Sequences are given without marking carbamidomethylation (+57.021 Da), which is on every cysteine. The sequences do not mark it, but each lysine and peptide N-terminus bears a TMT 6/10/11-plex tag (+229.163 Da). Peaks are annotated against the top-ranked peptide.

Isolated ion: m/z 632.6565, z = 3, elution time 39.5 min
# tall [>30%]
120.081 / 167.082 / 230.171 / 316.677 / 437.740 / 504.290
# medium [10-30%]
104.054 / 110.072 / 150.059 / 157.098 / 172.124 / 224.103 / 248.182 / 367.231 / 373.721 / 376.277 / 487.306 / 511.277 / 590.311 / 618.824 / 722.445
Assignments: 104.05 is imm(M) | 110.07 is imm(H) | 120.08 is imm(F) | 150.06 is y1+ | 157.10 is int VG | 230.17 is cleaved tag | 316.68 is b3++ | 367.23 is b1+ | 437.74 is b5++ | 504.29 is b2+ | 511.28 is b6++ | 590.31 is b8++ | 618.82 is b9++
Rank 1: HHQIEFTGGLGPSVGM (99%)
Cleavages seen: 8 of 15
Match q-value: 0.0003
Organism: Danio rerio
Observed mass: 1894.948 Da
Specificity: one end was not made by the enzyme
Stretches of unproven order: I4-E5, T7-G8, L10-G15

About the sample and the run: Material from Danio rerio was analysed. Conditions of this sample: material: liver; time: 21 days exposure. The protein sample was treated with trypsin for digestion. MS used: Q Exactive.